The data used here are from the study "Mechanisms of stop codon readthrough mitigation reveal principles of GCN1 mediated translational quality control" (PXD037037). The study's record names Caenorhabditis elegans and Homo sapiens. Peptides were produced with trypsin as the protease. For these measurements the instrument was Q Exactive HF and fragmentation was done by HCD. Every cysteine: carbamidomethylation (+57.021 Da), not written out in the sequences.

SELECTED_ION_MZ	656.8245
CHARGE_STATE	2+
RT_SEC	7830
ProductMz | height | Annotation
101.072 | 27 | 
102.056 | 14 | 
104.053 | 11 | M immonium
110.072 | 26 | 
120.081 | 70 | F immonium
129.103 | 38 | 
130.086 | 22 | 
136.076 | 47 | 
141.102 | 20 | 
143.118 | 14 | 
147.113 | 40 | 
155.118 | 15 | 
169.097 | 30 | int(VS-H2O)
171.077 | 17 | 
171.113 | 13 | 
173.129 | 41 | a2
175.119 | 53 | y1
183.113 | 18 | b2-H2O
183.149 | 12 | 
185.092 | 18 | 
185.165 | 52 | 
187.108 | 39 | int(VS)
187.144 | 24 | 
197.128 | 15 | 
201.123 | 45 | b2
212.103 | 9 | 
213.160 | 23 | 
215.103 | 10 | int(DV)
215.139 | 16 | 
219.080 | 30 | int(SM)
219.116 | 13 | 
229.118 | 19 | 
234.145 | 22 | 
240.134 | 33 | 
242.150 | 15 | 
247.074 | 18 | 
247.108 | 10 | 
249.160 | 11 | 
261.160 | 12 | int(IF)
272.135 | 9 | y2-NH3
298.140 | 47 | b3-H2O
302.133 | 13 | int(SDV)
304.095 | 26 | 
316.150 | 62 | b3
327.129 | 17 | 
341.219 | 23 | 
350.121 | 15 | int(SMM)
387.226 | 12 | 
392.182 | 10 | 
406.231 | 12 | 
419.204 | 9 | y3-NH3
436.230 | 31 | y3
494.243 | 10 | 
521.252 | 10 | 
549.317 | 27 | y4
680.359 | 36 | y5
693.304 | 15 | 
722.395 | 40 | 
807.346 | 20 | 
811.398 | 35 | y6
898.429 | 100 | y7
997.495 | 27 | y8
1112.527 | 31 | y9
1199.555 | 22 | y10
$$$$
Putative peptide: LSDVSMMIFNR 0.99
Calculated monoisotopic mass: 1311.6315 Da
Error: +2.2 ppm
Intensity explained: 51%
Backbone bonds with an ion: 9 of 10
Protein's organism: Caenorhabditis elegans
Neutral mass: 1311.634 Da
Residues whose order the peaks leave open: F9-N10